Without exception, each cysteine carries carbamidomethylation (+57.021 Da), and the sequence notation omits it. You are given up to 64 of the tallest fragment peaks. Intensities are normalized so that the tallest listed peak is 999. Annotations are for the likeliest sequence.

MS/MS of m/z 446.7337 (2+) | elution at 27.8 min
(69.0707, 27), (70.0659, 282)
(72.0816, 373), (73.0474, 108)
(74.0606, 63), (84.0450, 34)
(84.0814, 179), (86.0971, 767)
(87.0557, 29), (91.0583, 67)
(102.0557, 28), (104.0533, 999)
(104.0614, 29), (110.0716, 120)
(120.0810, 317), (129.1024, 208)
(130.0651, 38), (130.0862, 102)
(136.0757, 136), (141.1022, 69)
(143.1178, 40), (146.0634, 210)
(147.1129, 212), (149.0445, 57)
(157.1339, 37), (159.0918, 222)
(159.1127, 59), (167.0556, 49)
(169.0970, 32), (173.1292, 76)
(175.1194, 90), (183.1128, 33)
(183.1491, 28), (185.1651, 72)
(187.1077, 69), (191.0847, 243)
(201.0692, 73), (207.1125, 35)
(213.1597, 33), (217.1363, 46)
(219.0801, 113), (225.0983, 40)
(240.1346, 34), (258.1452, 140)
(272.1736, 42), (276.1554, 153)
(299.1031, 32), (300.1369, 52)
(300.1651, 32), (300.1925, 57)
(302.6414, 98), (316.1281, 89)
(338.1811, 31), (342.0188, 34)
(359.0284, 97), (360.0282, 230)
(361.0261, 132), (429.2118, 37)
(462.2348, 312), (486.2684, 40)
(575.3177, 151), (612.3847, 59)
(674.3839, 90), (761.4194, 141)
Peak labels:
147.1129,y(1) +K
276.1554,y(2) +E
462.2348,y(3) +W
575.3177,y(4) +I
674.3839,y(5) +V
761.4194,y(6) +S
219.0801,b(2) +MS
129.1024,y(1)-H2O
130.0862,y(1)-NH3
258.1452,y(2)-H2O
201.0692,b(2)-H2O
300.1369,b(3)-H2O
191.0847,a(2)
159.1127,internal SV-CO
169.0970,internal SV-H2O
185.1651,internal VI-CO
187.1077,internal SV
213.1597,internal VI
300.1925,internal SVI
316.1281,internal WE
429.2118,internal IWE
486.2684,internal SVIW
72.0816,V immonium
84.0450,E-H2O immonium
84.0814,K-NH3 immonium
86.0971,L/I immonium
102.0557,E immonium
104.0533,M immonium
159.0918,W immonium
Shortlist:
1. MSVIWEK	99%
Mods: none | Chemical formula: C41H65N9O11S | Precursor error: +0.5 ppm | Taxon: Echinococcus multilocularis | Measured neutral mass: 891.453 Da

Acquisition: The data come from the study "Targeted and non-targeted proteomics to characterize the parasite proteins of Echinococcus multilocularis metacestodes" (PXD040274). Organism: Echinococcus multilocularis. Sample details: material: metacestode vesicle tissue; method: nanoLC C18, Q Exactive, data-dependent label-free. The proteins were cleaved with trypsin. The fragmentation method was HCD.